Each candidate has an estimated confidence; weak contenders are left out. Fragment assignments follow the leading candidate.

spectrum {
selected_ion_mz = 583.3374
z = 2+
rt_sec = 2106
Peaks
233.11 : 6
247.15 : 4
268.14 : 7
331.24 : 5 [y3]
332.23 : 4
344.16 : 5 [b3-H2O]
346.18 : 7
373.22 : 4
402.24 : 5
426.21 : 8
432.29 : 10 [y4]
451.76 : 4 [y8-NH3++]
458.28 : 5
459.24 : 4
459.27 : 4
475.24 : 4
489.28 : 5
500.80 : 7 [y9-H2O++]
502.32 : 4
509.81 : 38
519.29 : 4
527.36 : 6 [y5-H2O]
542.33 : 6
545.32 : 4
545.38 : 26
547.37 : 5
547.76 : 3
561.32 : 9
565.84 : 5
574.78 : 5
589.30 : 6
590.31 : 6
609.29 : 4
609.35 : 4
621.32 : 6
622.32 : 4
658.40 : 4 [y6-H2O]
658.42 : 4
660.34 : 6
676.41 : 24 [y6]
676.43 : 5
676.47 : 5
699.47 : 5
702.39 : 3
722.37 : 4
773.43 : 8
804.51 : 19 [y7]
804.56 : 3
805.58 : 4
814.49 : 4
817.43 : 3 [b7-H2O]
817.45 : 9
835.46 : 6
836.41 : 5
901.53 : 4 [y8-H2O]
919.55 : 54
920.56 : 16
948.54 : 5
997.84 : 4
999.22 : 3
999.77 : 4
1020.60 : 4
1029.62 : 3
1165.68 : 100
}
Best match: FVDKMITLAK (strong, 90%)
Chemical formula: C54H92N12O14S; Intensity explained: 16%; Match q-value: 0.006

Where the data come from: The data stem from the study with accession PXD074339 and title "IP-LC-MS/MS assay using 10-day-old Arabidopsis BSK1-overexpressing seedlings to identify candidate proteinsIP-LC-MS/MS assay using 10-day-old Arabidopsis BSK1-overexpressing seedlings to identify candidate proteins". Species sampled: Arabidopsis thaliana. Conditions of this sample: material: seedlings; time: 10 days; extract: anti-GFP immunoprecipitation. Digest: trypsin. Recorded with CID fragmentation (instrument: timsTOF Pro).